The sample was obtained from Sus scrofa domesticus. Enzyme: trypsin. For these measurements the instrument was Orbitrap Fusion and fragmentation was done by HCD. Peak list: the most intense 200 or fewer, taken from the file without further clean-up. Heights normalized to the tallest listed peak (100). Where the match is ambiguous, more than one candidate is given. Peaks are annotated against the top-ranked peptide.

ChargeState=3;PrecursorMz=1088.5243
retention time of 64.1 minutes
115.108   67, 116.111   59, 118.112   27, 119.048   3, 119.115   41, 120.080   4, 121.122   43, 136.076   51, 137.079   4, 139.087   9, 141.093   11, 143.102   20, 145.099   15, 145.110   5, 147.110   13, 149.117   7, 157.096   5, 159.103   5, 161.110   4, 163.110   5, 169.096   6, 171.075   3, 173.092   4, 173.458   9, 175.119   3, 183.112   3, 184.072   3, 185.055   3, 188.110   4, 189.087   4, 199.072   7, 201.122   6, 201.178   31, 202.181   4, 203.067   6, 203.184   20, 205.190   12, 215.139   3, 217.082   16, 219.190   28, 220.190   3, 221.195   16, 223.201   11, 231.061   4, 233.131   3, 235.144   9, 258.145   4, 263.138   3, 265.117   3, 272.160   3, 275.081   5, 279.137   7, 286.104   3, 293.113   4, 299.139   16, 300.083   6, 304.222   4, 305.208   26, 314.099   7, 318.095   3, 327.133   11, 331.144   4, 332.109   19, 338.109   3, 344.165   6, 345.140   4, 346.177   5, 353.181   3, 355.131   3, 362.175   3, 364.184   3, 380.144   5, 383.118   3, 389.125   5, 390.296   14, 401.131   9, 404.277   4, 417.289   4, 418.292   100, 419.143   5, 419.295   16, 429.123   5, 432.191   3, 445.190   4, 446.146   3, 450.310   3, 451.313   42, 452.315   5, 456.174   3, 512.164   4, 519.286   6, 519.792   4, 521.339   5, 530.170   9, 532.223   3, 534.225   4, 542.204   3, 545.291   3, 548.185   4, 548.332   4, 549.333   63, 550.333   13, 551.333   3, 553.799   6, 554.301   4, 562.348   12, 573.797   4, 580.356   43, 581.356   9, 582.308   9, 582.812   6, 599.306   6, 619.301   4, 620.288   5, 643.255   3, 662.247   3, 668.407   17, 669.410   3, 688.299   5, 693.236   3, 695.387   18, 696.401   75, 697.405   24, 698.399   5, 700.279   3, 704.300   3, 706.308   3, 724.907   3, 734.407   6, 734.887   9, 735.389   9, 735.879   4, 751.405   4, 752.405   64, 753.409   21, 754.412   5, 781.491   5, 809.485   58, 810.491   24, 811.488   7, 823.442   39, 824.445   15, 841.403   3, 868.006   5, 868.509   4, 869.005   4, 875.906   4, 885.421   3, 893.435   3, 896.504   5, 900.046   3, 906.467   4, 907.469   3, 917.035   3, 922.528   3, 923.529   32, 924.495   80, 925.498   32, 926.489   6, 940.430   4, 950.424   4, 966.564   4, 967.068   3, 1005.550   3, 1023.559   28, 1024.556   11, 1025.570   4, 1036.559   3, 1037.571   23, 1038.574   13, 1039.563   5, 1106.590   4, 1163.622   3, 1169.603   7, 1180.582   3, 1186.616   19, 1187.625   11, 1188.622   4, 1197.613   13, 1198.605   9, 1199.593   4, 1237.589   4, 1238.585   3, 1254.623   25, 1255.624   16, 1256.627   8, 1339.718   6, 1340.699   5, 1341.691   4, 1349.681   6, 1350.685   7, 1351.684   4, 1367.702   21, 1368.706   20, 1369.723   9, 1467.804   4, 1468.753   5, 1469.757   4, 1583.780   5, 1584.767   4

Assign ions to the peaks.
reporter = 115.108 | reporter = 116.111 | reporter = 118.112 | reporter = 119.115 | reporter = 121.122 | Y immonium = 136.076 | Y immonium+i = 137.079 | internal TA = 173.092 | internal VT-H2O = 183.112 | internal DS-H2O = 185.055 | internal TD-CO = 189.087 | internal TD-H2O = 199.072 | internal VT = 201.122 | internal DS = 203.067 | internal LT = 215.139 | internal TD = 217.082 | internal DD = 231.061 | internal YV-CO = 235.144 | internal YV = 263.138 | internal EY-CO = 265.117 | internal GLT = 272.160 | internal NC[Carbamidomethyl] = 275.081 | internal EY = 293.113 | internal YY-CO = 299.139 | internal DDS-H2O = 300.083 | internal TDD-H2O = 314.099 | internal DDS = 318.095 | internal YY = 327.133 | internal C[Carbamidomethyl]GL = 331.144 | internal TDD = 332.109 | internal TAGD = 345.140 | internal YVT-H2O = 346.177 | internal YVT = 364.184 | internal SEY = 380.144 | a1 = 390.296 | b1 = 418.292 | b1+i = 419.295 | internal C[Carbamidomethyl]GLT = 432.191 | internal LTDD = 445.190 | internal NNC[Carbamidomethyl]G = 446.146 | y1 = 451.313 | y1+i = 452.315 | internal EYY = 456.174 | a2 = 521.339 | b2 = 549.333 | b2+i = 550.333 | b2+2i = 551.333 | y2-H2O = 562.348 | y2 = 580.356 | y2+i = 581.356 | a3 = 668.407 | a3+i = 669.410 | y3 = 695.387 | b3 = 696.401 | b3+i = 697.405 | y4 = 752.405 | y4+i = 753.409 | y4+2i = 754.412 | a4 = 781.491 | b4 = 809.485 | b4+i = 810.491 | b4+2i = 811.488 | y5 = 823.442 | y5+i = 824.445 | b5 = 923.529 | y6 = 924.495 | y6+i = 925.498 | y7-H2O = 1005.550 | y7 = 1023.559 | y7+i = 1024.556 | b6 = 1037.571 | b6+i = 1038.574 | y8-NH3 = 1169.603 | b7-NH3 = 1180.582 | y8 = 1186.616 | y8+i = 1187.625 | y8+2i = 1188.622 | b7 = 1197.613 | b8-NH3 = 1237.589 | b8-NH3+i = 1238.585 | b8 = 1254.623 | b8+i = 1255.624 | b8+2i = 1256.627 | a9 = 1339.718 | y9 = 1349.681 | b9-NH3 = 1350.685 | b9-NH3+i = 1351.684 | b9 = 1367.702 | b9+i = 1368.706 | b10 = 1468.753 | b10+i = 1469.757 | b11 = 1583.780

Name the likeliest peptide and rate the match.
{"[iTRAQ8plex]-IMFINNC[Carbamidomethyl]GLTDDSEYYVTAGDEK[iTRAQ8plex]": 0.99}

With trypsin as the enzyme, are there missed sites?
Zero missed sites.